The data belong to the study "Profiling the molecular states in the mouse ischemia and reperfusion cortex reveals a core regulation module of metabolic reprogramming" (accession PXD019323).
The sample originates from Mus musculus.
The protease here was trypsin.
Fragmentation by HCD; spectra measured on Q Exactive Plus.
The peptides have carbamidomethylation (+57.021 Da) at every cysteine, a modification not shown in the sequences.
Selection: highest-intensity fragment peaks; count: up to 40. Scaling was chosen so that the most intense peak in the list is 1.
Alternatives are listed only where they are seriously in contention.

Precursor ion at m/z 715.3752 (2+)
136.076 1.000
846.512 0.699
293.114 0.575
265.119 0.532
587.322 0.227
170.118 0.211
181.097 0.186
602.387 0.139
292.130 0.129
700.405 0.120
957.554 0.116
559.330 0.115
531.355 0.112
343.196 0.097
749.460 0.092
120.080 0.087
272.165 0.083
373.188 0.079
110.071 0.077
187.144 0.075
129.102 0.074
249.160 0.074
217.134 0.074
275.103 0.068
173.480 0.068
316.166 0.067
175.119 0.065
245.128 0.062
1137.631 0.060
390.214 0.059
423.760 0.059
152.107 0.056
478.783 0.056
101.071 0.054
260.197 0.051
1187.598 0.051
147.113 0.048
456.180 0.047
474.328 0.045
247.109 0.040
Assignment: YEYQPFAGK[hydroxyisobutyryl]IK - 0.90
Modifications: hydroxyisobutyrylation on K9 | Elemental formula: C69H100N14O19 | Mass error: +4.8 ppm | Intensity explained: 79% | Backbone bonds with an ion: 9 of 10 | Source protein: WD repeat-containing protein 1 (Wdr1, O88342) | Observed mass: 1428.736 Da | Stretches of unproven order: Y1-E2
Marked peaks:
immonium Q 101.071
immonium F 120.080
y1-18 129.102
immonium Y 136.076
y1 147.113
int PF-28 217.134
int PF 245.128
y2 260.197
a2 265.119
b2-18 275.103
int YQ 292.130
b2 293.114
int PFA 316.166
int AGK[hydroxyisobutyryl] 343.196
int QPF 373.188
y7(2+) 423.760
b3 456.180
y3 474.328
y4 531.355
int PFAGK[hydroxyisobutyryl] 587.322
y5 602.387
int PFAGK[hydroxyisobutyryl]I 700.405
y6 749.460
y7 846.512
y8-17 957.554
y9 1137.631